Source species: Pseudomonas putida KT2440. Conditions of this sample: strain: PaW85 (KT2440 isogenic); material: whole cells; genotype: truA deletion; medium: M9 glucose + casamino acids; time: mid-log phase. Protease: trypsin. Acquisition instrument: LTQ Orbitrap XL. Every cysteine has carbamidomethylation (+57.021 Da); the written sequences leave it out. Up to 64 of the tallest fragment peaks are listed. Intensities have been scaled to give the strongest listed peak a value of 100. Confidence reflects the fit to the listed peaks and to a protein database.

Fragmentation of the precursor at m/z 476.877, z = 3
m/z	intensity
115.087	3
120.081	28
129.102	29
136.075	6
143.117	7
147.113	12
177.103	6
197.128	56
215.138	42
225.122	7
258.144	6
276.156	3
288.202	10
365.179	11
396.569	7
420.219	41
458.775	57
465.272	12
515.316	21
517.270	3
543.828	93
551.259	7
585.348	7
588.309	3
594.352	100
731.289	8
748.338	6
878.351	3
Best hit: DTERDNFMSASR, probability 0.90
Modified residues: none
Explained intensity: 15%
Source protein: ATP-dependent Clp protease proteolytic subunit (clpP, Q88KJ0)
Position in protein: 184-195
Taxon: Pseudomonas putida
Peak identities:
mz,ion
120.081,Imm-F
420.219,y4
551.259,y5
731.289,b6
878.351,b7